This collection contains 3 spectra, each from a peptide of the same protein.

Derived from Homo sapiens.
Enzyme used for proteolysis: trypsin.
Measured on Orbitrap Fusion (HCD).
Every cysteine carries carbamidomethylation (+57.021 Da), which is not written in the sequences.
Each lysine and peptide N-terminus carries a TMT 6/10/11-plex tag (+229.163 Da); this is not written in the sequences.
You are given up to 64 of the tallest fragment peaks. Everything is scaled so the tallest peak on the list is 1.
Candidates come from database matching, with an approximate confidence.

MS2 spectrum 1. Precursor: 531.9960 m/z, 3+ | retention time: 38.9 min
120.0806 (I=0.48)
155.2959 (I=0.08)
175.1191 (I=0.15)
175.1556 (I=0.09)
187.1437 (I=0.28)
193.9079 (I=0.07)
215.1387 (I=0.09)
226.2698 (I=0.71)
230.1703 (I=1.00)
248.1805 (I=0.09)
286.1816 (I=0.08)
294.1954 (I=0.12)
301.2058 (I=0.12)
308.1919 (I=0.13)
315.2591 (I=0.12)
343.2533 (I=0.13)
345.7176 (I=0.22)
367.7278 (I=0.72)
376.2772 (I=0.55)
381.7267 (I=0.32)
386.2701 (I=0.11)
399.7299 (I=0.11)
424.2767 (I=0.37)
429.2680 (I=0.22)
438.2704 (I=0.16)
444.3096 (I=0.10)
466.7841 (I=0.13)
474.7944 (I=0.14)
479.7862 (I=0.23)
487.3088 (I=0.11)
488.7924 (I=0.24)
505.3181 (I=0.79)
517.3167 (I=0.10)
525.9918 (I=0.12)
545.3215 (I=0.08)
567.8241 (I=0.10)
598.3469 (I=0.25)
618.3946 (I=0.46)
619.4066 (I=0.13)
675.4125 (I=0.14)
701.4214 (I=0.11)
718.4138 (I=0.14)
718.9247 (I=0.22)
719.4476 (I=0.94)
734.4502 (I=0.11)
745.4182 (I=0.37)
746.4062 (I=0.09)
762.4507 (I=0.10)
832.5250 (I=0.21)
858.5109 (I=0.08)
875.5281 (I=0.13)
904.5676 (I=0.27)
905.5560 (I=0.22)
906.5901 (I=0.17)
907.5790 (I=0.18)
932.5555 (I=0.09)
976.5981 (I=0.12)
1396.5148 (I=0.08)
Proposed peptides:
1. RQTFITLEK (99%)
Assigned peaks:
mz,ion
230.1703,tag ion
719.4476,y4
505.3181,y2
376.2772,y1
120.0806,imm. F
618.3946,y3
745.4182,b4-NH3
381.7267,b4^2
187.1437,int. IT-CO
598.3469,b3-NH3
488.7924,b6^2
479.7862,b6-H2O^2
429.2680,b5-H2O^2
832.5250,y5
438.2704,b5^2
875.5281,b5
308.1919,b3^2
525.9918,precursor-H2O^3
386.2701,b1
487.3088,y2-H2O
734.4502,a4
762.4507,b4
215.1387,int. IT
858.5109,b5-NH3

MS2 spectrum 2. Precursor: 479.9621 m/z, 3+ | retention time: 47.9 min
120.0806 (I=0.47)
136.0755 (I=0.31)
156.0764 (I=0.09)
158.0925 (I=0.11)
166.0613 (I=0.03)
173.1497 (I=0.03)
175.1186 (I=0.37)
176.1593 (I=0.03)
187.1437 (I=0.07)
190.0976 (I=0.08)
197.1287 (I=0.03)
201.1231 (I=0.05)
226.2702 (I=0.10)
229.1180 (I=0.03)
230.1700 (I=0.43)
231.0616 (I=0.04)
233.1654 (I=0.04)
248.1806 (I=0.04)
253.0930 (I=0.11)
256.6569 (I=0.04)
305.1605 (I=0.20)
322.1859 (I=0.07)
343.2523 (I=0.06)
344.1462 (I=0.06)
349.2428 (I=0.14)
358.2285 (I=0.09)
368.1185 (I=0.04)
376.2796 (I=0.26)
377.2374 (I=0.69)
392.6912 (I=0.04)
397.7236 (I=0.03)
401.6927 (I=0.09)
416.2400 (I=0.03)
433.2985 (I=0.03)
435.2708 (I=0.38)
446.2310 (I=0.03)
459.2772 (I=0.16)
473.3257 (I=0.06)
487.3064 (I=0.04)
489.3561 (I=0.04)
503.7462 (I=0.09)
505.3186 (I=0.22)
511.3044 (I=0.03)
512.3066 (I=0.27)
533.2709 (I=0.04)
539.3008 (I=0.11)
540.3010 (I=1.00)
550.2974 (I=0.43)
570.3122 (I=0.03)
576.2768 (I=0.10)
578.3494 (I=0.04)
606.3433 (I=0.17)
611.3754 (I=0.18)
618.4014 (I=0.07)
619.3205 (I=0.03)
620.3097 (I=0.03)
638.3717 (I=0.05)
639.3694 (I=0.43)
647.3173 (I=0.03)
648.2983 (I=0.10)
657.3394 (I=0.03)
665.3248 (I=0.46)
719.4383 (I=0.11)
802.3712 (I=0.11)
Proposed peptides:
1. QTFITLEK (99%)
Assigned peaks:
mz,ion
120.0806,imm. F
230.1700,tag ion
376.2796,y1
505.3186,y2
606.3433,b3
459.2772,b2
719.4383,b4
358.2285,b1
618.4014,y3
487.3064,y2-H2O
578.3494,a3

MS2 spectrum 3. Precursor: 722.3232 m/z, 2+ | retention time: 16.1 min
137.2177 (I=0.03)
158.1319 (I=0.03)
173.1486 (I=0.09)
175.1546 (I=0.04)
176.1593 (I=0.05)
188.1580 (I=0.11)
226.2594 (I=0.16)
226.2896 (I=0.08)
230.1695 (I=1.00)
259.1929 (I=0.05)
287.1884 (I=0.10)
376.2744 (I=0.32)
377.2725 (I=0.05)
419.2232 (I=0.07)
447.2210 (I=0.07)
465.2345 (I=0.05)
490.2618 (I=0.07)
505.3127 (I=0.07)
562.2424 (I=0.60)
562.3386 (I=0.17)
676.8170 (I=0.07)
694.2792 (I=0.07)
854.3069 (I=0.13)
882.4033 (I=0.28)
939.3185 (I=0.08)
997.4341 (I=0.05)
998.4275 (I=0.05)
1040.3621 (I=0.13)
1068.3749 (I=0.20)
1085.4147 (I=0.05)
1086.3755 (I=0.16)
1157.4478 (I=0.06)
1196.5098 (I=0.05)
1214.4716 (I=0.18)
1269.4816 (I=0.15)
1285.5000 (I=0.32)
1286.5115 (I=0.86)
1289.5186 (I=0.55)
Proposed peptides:
1. GCDCCGEK (99%)
Assigned peaks:
mz,ion
230.1695,tag ion
562.2424,b3
376.2744,y1
882.4033,y5
1068.3749,b7
562.3386,y3
287.1884,b1
939.3185,b6
419.2232,a2
505.3127,y2
447.2210,b2
1157.4478,y7
259.1929,a1
997.4341,y6

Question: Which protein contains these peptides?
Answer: Telomere-associated protein RIF1 (RIF1, Q5UIP0).